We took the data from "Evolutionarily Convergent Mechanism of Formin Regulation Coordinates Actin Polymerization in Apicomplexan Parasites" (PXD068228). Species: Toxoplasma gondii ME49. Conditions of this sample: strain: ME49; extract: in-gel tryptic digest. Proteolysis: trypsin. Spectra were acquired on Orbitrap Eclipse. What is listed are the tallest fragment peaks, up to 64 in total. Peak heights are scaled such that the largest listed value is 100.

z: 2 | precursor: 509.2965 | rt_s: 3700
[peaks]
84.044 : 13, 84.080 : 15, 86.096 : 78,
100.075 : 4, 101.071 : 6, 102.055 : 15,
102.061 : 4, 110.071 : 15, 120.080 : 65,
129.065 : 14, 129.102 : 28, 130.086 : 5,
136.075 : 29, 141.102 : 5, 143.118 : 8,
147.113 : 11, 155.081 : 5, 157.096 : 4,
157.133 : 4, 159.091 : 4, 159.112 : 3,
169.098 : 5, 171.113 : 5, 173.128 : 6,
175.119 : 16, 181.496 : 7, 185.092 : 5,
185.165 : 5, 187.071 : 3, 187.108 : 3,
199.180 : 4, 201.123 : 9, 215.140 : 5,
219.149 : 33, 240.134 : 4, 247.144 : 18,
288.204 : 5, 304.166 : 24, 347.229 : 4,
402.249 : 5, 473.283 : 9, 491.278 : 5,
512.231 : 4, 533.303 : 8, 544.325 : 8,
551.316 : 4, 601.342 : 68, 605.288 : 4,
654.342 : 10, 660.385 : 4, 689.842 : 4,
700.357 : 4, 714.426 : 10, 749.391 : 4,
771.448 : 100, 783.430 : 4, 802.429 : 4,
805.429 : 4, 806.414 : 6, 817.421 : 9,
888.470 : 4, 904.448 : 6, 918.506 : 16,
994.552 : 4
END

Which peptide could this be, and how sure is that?
VFGLGAAINR
Match confidence: very strong

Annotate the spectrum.
mz,ion
86.096,imm(L/I)
101.071,int(GA-28)
120.080,imm(F)
129.065,int(GA)
143.118,int(GL-28)
171.113,int(GL)
175.119,y1
219.149,a2
247.144,b2
304.166,b3
402.249,y3
473.283,y4
544.325,y5
601.342,y6
714.426,y7
771.448,y8

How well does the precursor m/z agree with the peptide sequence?
The error is +1.7 ppm relative to the theoretical m/z of 509.2956.

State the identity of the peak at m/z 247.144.
m/z 247.144: b2, the first 2 residues (VF), charge 1+.

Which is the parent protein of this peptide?
PRELI family protein (TGME49_254250, S8GT35), residues 133 to 142.

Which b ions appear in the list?
b2 and b3.